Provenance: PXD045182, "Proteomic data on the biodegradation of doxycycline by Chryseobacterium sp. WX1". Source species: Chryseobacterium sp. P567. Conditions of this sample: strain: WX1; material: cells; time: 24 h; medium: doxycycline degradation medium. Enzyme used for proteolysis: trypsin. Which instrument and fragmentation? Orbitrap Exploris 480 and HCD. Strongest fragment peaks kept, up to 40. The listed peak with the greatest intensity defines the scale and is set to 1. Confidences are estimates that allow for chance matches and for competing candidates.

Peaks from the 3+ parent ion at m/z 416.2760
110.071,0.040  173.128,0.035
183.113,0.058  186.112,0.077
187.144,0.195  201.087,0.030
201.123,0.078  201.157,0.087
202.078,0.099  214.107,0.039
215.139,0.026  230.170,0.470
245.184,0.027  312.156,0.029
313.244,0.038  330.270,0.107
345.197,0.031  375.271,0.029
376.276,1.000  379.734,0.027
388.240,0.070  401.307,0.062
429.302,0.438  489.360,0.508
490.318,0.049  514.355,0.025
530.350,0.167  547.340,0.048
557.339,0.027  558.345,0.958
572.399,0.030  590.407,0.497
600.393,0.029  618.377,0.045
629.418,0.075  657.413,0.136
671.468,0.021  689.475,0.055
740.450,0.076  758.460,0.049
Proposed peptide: K(tmt)AEVTLK(tmt), likely, 75%; or another sequence or form, long shot, 25%
Observed mass: 1245.806 Da
Interpreted peaks: 173.128 (int. VT-CO) | 183.113 (int. VT-H2O) | 187.144 (int. TL-CO) | 201.087 (int. AE) | 201.123 (int. VT) | 215.139 (int. TL) | 230.170 (cleaved tag) | 245.184 (y(2)(2+)) | 330.270 (a(1)) | 376.276 (y(1)) | 379.734 (b(5)(2+)) | 401.307 (a(2)) | 429.302 (b(2)) | 489.360 (y(2)) | 530.350 (a(3)) | 558.345 (b(3)) | 572.399 (y(3)-H2O) | 590.407 (y(3)) | 629.418 (a(4)) | 657.413 (b(4)) | 671.468 (y(4)-H2O) | 689.475 (y(4)) | 740.450 (b(5)-H2O) | 758.460 (b(5))